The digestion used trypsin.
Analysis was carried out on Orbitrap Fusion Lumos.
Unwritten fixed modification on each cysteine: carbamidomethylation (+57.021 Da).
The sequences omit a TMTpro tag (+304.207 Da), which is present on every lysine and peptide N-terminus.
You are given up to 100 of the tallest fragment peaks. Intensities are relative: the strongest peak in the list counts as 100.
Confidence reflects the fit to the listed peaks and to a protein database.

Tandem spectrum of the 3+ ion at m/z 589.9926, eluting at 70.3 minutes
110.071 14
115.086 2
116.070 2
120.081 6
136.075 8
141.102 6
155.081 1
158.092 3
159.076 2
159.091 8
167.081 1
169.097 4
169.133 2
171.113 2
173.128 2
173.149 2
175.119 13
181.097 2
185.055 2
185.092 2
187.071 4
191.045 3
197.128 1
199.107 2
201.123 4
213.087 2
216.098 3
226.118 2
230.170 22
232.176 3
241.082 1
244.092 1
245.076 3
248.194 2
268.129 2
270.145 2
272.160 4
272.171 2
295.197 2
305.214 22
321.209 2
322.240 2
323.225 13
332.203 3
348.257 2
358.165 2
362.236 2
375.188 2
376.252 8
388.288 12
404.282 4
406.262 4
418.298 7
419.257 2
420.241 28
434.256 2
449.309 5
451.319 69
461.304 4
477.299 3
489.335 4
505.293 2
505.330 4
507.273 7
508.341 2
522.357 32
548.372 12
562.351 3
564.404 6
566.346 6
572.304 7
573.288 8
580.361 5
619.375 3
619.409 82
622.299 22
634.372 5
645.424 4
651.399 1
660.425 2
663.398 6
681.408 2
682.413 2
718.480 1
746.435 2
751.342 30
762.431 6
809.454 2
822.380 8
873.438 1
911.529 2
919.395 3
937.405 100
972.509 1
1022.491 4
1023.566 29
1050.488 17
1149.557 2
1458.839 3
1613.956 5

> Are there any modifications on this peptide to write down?
Yes, the peptide is modified: deamidation on N1.

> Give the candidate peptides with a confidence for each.
N(deam)SDEADLVPAK, probability 99%

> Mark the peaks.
{"141.102": "internal PA-CO", "159.076": "internal AD-CO", "169.097": "internal PA", "169.133": "internal VP-CO", "187.071": "internal AD", "197.128": "internal VP", "245.076": "internal DE", "305.214": "intact tag", "420.241": "b1", "451.319": "y1", "505.330": "y2-NH3", "507.273": "b2", "522.357": "y2", "619.409": "y3", "622.299": "b3", "718.480": "y4", "751.342": "b4", "822.380": "b5", "919.395": "b6-H2O", "937.405": "b6", "1022.491": "a7", "1050.488": "b7", "1149.557": "b8"}

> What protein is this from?
Chromobox protein homolog 1 (Cbx1, P83917), residues 140 to 150.